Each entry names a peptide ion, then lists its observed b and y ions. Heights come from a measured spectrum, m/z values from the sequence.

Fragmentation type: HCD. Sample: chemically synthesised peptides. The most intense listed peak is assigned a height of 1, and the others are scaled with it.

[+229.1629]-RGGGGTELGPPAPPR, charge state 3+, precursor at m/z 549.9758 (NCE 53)
mass=1014.553;height=0.01 [b9]
mass=957.531;height=0.03 [b8]
mass=844.447;height=0.18 [b7]
mass=715.405;height=0.10 [b6]
mass=691.389;height=0.07 [y7]
mass=634.367;height=0.05 [y6]
mass=614.357;height=0.14 [b5]
mass=557.336;height=0.08 [b4]
mass=537.314;height=0.62 [y5]
mass=507.780;height=0.05 [b9++]
mass=500.314;height=0.03 [b3]
mass=479.269;height=0.03 [b8++]
mass=443.293;height=0.03 [b2]
mass=440.262;height=0.29 [y4]
mass=422.727;height=0.33 [b7++]
mass=386.271;height=0.16 [b1]
mass=369.224;height=0.64 [y3]
mass=358.206;height=0.08 [b6++]
mass=307.682;height=0.08 [b5++]
mass=279.172;height=0.04 [b4++]
mass=272.172;height=0.37 [y2]
mass=269.161;height=0.03 [y5++]
mass=250.661;height=0.01 [b3++]
mass=222.150;height=0.01 [b2++]
mass=193.639;height=0.05 [b1++]
mass=185.116;height=0.03 [y3++]
mass=175.119;height=1.00 [y1]

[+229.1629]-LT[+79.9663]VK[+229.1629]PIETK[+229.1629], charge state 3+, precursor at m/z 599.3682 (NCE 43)
mass=1173.761;height=0.03 [y6]
mass=816.503;height=1.00 [y5]
mass=719.450;height=0.13 [y4]
mass=660.391;height=0.05 [b7++]
mass=636.918;height=0.17 [y7++]
mass=606.366;height=0.36 [y3]
mass=587.384;height=0.19 [y6++]
mass=490.801;height=0.06 [b4++]
mass=477.323;height=0.49 [y2]
mass=376.276;height=0.40 [y1]
mass=343.254;height=0.47 [b1]

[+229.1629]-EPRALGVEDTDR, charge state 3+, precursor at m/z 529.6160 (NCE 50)
mass=975.474;height=0.06 [y9]
mass=904.437;height=0.05 [y8]
mass=853.509;height=0.03 [b6]
mass=791.353;height=0.13 [y7]
mass=734.332;height=0.03 [y6]
mass=635.263;height=0.08 [y5]
mass=614.818;height=0.02 [y11++]
mass=598.827;height=0.07 [b9++]
mass=541.314;height=0.03 [b8++]
mass=506.221;height=0.10 [y4]
mass=476.793;height=0.04 [b7++]
mass=456.266;height=0.05 [b2]
mass=427.258;height=0.12 [b6++]
mass=398.748;height=0.01 [b5++]
mass=391.194;height=0.35 [y3]
mass=359.213;height=0.65 [b1]
mass=342.206;height=0.02 [b4++]
mass=306.687;height=0.11 [b3++]
mass=290.146;height=0.06 [y2]
mass=175.119;height=1.00 [y1]

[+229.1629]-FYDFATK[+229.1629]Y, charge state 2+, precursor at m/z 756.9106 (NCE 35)
mass=1136.583;height=0.05 [y7]
mass=973.519;height=0.09 [y6]
mass=873.434;height=0.14 [b5]
mass=858.492;height=0.28 [y5]
mass=802.397;height=0.18 [b4]
mass=711.424;height=0.18 [y4]
mass=666.374;height=0.04 [b7++]
mass=655.329;height=1.00 [b3]
mass=640.387;height=0.31 [y3]
mass=540.302;height=0.18 [b2]
mass=539.339;height=0.32 [y2]
mass=377.239;height=0.84 [b1]
mass=182.081;height=0.02 [y1]

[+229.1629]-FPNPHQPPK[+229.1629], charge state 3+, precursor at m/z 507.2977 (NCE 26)
mass=950.505;height=0.06 [b6]
mass=822.446;height=0.11 [b5]
mass=698.440;height=0.08 [y4]
mass=685.387;height=0.02 [b4]
mass=588.334;height=0.21 [b3]
mass=570.381;height=0.84 [y3]
mass=524.282;height=0.02 [b7++]
mass=475.756;height=1.00 [b6++]
mass=473.328;height=0.15 [y2]
mass=466.779;height=0.03 [y6++]
mass=411.727;height=0.27 [b5++]
mass=376.276;height=0.16 [y1]
mass=285.694;height=0.20 [y3++]
mass=237.168;height=0.04 [y2++]

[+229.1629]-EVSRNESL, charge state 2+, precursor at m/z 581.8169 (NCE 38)
mass=545.313;height=0.71 [b3]
mass=516.270;height=0.57 [b7++]
mass=472.754;height=1.00 [b6++]
mass=408.232;height=0.29 [b5++]
mass=351.211;height=0.71 [b4++]
mass=219.134;height=0.43 [y2]
mass=132.102;height=0.29 [y1]